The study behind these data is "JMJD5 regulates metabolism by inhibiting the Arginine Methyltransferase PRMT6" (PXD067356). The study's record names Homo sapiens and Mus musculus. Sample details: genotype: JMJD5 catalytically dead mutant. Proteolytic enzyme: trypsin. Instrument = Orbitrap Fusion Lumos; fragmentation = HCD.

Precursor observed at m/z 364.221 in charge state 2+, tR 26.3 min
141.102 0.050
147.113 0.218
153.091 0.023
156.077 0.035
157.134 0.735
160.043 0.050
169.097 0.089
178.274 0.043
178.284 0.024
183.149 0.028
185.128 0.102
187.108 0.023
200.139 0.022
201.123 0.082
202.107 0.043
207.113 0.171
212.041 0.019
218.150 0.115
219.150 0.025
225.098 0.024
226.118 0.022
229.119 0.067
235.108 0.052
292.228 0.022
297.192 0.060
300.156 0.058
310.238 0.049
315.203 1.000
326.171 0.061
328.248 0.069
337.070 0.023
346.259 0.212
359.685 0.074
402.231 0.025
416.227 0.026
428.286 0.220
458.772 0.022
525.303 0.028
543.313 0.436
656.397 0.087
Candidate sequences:
1. ALDLPAK, probability 99%
PTMs: none; Chemical formula: C33H58N8O10; Calculated monoisotopic mass: 726.4276 Da; Share of listed intensity explained: 76%; Backbone bonds with an ion: 6 of 6; Measured neutral mass: 726.427 Da
Assignments:
147.113 → y1 +K
218.150 → y2 +A
315.203 → y3 +P
428.286 → y4 +L
543.313 → y5 +D
656.397 → y6 +L
185.128 → b2 +AL
300.156 → b3 +D
200.139 → y2-H2O
201.123 → y2-NH3
297.192 → y3-H2O
525.303 → y5-H2O
157.134 → a2
141.102 → internal PA-CO
169.097 → internal PA
229.119 → internal LD
326.171 → internal DLP